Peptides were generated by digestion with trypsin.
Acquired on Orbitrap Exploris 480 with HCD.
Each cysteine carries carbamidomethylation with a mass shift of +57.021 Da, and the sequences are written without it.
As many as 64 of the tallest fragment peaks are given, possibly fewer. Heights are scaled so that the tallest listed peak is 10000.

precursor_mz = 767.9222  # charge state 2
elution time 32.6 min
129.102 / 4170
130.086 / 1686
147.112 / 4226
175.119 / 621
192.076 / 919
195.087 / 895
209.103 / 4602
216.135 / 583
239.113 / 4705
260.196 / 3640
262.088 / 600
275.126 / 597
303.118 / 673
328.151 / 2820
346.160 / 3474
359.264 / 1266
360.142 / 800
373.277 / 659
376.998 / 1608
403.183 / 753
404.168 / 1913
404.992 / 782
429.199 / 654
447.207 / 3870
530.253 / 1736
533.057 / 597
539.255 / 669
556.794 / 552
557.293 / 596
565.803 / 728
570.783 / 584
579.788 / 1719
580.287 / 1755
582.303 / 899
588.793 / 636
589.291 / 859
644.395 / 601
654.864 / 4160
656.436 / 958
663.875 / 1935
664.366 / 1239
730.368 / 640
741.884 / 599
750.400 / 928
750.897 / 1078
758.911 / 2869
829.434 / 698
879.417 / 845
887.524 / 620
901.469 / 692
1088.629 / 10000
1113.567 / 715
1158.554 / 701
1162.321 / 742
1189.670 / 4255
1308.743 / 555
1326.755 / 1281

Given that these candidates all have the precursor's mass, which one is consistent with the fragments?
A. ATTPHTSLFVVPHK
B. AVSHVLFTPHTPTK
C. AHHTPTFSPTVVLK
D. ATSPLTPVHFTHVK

C, AHHTPTFSPTVVLK.

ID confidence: 0.99
Assignments:
- y1, 147.112
- y2, 260.196
- y3, 359.264
- y6, 656.436
- y10, 1088.629
- y11, 1189.670
- y12, 1326.755
- y12++, 663.875
- b2, 209.103
- b3, 346.160
- b4, 447.207
- b8, 879.417
- b10++, 539.255
- b11++, 588.793
- y1-H2O, 129.102
- y1-NH3, 130.086
- y12-H2O, 1308.743
- y12-H2O++, 654.864
- b3-H2O, 328.151
- b4-H2O, 429.199
- b10-H2O++, 530.253
- b11-H2O, 1158.554
- b11-H2O++, 579.788
- precursor-H2O++, 758.911
- internal-HT, 239.113
- internal-HH, 275.126
- b11-H2O++ isotope, 580.287
- b11++ isotope, 589.291